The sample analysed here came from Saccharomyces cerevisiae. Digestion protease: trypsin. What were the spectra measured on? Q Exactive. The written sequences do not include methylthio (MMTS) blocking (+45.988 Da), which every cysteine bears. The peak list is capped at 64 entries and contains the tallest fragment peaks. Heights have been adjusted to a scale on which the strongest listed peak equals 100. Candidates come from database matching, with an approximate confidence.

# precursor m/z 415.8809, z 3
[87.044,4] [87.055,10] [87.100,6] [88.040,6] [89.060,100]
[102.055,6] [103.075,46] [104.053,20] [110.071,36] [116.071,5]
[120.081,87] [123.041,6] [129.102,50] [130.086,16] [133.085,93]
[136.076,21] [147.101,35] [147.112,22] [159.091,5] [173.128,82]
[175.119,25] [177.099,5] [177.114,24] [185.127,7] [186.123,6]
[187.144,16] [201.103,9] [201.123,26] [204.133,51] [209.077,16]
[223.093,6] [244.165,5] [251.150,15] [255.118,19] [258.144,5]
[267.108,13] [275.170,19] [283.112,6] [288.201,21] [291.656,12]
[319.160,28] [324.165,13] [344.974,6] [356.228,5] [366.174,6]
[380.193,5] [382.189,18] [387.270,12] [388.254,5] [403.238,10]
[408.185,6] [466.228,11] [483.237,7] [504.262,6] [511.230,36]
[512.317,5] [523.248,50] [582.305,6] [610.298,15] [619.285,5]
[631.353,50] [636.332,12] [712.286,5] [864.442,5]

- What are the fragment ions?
  y1 = 147.112, y2 = 204.133, y3 = 319.160, y4 = 466.228, y5 = 523.248, y6 = 636.332, y8 = 864.442, b3 = 382.189, b4 = 511.230, b5 = 610.298, y1-H2O = 129.102, y1-NH3 = 130.086, y2-H2O = 186.123, a4 = 483.237, a5 = 582.305, internal HEV = 366.174, internal IHE = 380.193, immonium D = 88.040, immonium E = 102.055, immonium M = 104.053, immonium H = 110.071, immonium F = 120.081

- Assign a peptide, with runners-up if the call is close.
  {"MIHEVLGFDGK": "very high"}

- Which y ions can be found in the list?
  y1, y2, y3, y4, y5, y6 and y8.

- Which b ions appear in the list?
  b3, b4 and b5.